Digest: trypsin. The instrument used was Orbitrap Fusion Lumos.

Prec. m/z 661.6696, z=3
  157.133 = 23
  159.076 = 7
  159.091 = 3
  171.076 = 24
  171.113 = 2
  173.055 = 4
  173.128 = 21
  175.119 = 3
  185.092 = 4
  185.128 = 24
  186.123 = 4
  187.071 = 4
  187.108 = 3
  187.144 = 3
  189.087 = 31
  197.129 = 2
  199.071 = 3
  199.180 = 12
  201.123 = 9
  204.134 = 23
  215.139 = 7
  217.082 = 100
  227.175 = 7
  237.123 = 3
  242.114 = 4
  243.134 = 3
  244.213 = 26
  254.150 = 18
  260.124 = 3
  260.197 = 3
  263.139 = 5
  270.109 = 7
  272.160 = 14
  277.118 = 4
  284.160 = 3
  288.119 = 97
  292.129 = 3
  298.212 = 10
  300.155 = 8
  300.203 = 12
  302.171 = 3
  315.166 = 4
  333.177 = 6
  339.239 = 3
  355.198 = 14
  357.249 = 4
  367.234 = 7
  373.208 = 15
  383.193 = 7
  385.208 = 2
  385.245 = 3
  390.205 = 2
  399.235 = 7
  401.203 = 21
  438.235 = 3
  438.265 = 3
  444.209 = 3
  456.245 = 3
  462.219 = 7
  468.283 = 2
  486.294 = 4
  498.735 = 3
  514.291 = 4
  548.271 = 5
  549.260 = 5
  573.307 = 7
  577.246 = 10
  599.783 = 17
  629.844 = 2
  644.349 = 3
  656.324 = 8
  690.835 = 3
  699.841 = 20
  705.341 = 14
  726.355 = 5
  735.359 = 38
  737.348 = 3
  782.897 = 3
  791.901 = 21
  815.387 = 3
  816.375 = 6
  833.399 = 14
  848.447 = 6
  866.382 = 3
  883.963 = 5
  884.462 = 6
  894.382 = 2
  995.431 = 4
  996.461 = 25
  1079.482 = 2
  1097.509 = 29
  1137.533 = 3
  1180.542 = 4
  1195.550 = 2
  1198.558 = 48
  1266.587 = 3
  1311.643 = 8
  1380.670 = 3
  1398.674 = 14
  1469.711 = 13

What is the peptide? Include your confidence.
TDALIASITTYQKDEEGK [0.99]

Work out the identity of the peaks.
- b2, 217.08
- b3, 288.12
- y10, 1198.56
- y13^2+, 735.36
- a2, 189.09
- y9, 1097.51
- y8, 996.46
- int. AL, 185.13
- y2, 204.13
- int. AL-28, 157.13
- b4, 401.20
- int. SI-28, 173.13
- y14^2+, 791.90
- y12^2+, 699.84
- int. IAS-18, 254.15
- y10^2+, 599.78
- a4, 373.21
- int. IAS, 272.16
- y6, 705.34
- y12, 1398.67
- y7, 833.40
- y13, 1469.71
- int. LI-28, 199.18
- y5, 577.25
- int. ALI, 298.21
- int. SI, 201.12
- y11, 1311.64
- y11^2+, 656.32
- int. DAL, 300.16
- int. IT, 215.14
- int. LI, 227.18
- b3-18, 270.11
- b4-18, 383.19
- int. AS, 159.08
- y4, 462.22
- y16^2+ M+1, 884.46
- y7-17, 816.38
- y3, 333.18
- y15^2+, 848.45
- y16^2+, 883.96
- y13-18^2+, 726.36
- y9^2+, 549.26
- b5, 514.29
- y10-18, 1180.54
- int. DA, 187.07
- y2-18, 186.12
- y3-18, 315.17
- a5, 486.29
- int. LIAS, 385.25
- int. IT-28, 187.14
- a3, 260.12
- y7-18, 815.39
- y12-18^2+, 690.84
- int. SIT, 302.17
- int. YQ, 292.13
- y4-18, 444.21
- b2-18, 199.07
- y2-17, 187.11
- y8^2+, 498.74
- y12-18, 1380.67
- y14-18^2+, 782.90
- int. SIT-18, 284.16
- int. IT-18, 197.13